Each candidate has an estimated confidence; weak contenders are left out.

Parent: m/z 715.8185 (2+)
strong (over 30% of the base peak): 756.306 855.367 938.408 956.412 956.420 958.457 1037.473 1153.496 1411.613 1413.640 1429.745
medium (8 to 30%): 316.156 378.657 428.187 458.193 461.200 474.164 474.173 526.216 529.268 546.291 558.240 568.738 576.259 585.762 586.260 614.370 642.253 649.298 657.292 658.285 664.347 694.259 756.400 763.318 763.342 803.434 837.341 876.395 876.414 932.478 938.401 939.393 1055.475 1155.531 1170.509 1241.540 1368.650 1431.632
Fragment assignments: b10-H2O (1037.473), b8 (855.367), b9 (956.412), b7 (756.306), b11-NH3 (1153.496), b10 (1055.475), b8-H2O (837.341), b6 (642.253), b12 (1241.540), y6 (576.259), b4 (474.164), b11 (1170.509), y5-NH3 (458.193), y12-H2O (1155.531), b9-NH3 (939.393), b9-H2O (938.401)
First choice: C[Carbamidomethyl]PDTPANVTVDANG (prob. 99%)
Modifications: carbamidomethylation on C1
Chemical formula: C57H91N17O24S
Precursor error: +5.7 ppm
Precursor neutral mass: 1429.622 Da
Peptide ends: one end was not made by the enzyme
Stretches of unproven order: C1-T4, P5-A6, N13-G14

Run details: Proteins extracted in SDT buffer at 95°C, FASP digestion with trypsin, peptides extracted with formic acid/acetonitrile into PEG-preloaded vials; nanoLC (RSLC, 2-column, 108 min) DDA on timsTOF HT. Protein digestion was performed with trypsin. Acquisition instrument: timsTOF HT.